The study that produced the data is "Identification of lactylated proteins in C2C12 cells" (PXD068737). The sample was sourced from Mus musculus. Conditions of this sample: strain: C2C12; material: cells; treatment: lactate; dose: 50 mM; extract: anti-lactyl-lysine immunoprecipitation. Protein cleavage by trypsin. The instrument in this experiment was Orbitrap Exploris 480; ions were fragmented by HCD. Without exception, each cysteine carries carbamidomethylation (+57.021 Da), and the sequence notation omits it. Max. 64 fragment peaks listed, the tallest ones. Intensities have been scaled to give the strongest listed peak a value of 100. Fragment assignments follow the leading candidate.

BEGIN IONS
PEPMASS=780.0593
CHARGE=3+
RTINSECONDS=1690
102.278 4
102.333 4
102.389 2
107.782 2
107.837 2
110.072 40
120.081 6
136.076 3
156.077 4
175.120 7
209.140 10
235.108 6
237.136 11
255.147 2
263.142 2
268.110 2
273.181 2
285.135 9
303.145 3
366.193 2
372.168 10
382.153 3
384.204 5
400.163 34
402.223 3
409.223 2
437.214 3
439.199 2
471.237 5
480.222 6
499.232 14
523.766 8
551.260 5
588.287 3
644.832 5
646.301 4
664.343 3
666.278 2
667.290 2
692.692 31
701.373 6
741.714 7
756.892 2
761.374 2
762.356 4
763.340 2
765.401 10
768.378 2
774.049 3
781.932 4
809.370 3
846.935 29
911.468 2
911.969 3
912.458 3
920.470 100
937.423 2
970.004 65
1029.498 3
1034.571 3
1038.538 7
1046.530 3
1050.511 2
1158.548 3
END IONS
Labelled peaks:
| m/z | ion |
|---|---|
| 175.120 | y1 +R |
| 273.181 | y4^2+ +TLR |
| 402.223 | y6^2+ +EE |
| 1046.530 | y9 +GGE |
| 523.766 | y9^2+ |
| 588.287 | y10^2+ +E |
| 644.832 | y11^2+ +L |
| 701.373 | y12^2+ +L |
| 765.401 | y13^2+ +Q |
| 846.935 | y14^2+ +Y |
| 920.470 | y15^2+ +F |
| 970.004 | y16^2+ +V |
| 1038.538 | y17^2+ +H |
| 692.692 | y17^3+ |
| 741.714 | y18^3+ +F |
| 400.163 | b3 +N(deam)FH |
| 499.232 | b4 +V |
| 646.301 | b5 +F |
| 809.370 | b6 +Y |
| 937.423 | b7 +Q |
| 1050.511 | b8 +L |
| 1029.498 | y9-NH3 |
| 1158.548 | y10-NH3 |
| 756.892 | y13-NH3^2+ |
| 911.468 | y15-H2O^2+ |
| 382.153 | b3-H2O |
| 235.108 | a2 |
| 372.168 | a3 |
| 471.237 | a4 |
| 774.049 | prec-H2O^3+ |
| 209.140 | int HV-CO |
| 237.136 | int HV |
| 285.135 | int FH |
| 384.204 | int FHV |
| 439.199 | int FYQ |
| 110.072 | imm(H) |
| 120.081 | imm(F) |
| 136.076 | imm(Y) |
| 911.969 | y15-H2O^2+ isotope |
Peptide: N(deam)FHVFYQLLEGGEEETLRR
Certainty: 0.98
Modified residues: deamidation on N1
Theoretical neutral mass: 2337.1390 Da
Error: +7.3 ppm
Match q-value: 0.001
Protein match: Unconventional myosin-Ic (Myo1c, Q9WTI7)
Protein positions: 236-254
Organism: Mus musculus